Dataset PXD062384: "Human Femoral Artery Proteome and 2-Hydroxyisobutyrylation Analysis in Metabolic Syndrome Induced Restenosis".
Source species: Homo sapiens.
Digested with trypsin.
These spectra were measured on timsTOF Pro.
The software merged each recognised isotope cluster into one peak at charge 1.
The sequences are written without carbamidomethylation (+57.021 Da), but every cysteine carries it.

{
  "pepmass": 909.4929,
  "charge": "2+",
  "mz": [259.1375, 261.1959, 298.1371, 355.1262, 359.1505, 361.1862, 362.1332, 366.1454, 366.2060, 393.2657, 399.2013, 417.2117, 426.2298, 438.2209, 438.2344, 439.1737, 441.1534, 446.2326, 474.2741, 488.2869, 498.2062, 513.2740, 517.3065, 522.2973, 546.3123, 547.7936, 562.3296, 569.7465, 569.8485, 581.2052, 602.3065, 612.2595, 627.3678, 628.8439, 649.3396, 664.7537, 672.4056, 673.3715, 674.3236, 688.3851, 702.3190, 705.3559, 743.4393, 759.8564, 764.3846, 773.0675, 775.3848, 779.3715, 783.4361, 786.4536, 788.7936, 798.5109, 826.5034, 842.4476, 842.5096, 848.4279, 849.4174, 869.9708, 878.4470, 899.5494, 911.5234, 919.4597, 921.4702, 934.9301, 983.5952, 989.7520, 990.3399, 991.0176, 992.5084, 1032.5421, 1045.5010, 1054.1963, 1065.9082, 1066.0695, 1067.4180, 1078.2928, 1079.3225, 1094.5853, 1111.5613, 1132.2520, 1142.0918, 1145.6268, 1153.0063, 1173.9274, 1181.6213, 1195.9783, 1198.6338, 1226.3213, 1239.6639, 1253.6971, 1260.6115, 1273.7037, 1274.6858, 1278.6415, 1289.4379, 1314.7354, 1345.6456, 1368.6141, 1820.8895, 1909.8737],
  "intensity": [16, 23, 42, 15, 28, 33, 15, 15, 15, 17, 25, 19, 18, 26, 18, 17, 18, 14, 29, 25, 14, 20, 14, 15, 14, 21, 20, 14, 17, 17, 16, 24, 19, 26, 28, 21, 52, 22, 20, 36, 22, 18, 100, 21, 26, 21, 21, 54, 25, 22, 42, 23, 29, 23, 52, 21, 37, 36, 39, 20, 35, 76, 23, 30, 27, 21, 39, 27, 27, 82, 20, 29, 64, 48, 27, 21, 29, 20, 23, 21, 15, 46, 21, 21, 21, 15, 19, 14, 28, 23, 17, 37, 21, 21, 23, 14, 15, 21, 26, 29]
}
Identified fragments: 848.4279 = y7, 919.4597 = y8, 1032.5421 = y9, 1145.6268 = y10, 1273.7037 = y11, 361.1862 = b4, 474.2741 = b5, 673.3715 = b7, 786.4536 = b8, 899.5494 = b9, 628.8439 = y11-NH3 2+
Top candidate: FVGGIAQIIAAQEEMLK
P(correct): 0.90
Formula: C82H136N20O24S
Theoretical neutral mass: 1816.9757 Da
Precursor mass error: -2.5 ppm
Bonds covered: 7 of 16
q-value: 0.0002